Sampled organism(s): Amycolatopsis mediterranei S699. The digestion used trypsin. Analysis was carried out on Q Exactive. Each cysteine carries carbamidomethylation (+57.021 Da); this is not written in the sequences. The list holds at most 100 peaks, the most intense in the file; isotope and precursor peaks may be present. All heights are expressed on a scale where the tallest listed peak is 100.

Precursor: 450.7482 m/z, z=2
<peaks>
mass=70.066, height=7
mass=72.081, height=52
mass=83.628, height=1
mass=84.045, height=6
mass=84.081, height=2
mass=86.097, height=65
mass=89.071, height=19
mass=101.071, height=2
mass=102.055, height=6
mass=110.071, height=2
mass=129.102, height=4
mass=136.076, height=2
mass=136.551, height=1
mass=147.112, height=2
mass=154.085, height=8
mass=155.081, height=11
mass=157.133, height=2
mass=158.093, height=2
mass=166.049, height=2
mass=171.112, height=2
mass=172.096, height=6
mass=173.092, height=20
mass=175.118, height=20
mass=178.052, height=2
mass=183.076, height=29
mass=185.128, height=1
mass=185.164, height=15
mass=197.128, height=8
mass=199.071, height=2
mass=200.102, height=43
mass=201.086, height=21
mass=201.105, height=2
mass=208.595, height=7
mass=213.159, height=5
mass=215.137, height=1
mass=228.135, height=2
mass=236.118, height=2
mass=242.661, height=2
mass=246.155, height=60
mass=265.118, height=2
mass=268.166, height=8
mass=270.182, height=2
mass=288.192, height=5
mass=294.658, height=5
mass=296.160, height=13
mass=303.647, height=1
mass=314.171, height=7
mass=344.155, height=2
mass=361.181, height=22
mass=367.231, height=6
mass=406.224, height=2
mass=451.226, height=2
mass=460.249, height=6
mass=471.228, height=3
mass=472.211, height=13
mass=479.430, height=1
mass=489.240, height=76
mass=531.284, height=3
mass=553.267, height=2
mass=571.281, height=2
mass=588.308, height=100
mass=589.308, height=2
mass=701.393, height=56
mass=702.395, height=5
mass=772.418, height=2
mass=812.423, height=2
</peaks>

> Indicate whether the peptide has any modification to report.
Modifications to report: none.

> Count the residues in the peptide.
9 amino acid residues.

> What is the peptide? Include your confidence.
AQIGAVADR (confidence 98%)

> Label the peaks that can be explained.
mz,ion
175.118,y1
361.181,y3
460.249,y4
531.284,y5
588.308,y6
294.658,y6²⁺
701.393,y7
200.102,b2
158.093,y1-NH3
344.155,y3-NH3
571.281,y6-NH3
812.423,y8-NH3
406.224,y8-H2O²⁺
183.076,b2-NH3
296.160,b3-NH3
171.112,IG internal
228.135,GAV internal
72.081,Imm-V
84.045,Imm-Q-NH3
86.097,Imm-L/I
101.071,Imm-Q
201.105,b2+i
589.308,y6+i
702.395,y7+i

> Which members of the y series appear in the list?
y1, y3, y4, y5, y6 and y7.

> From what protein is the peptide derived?
histidine kinase (RAM_12665, A0A9R0U7W1), residues 289 to 297.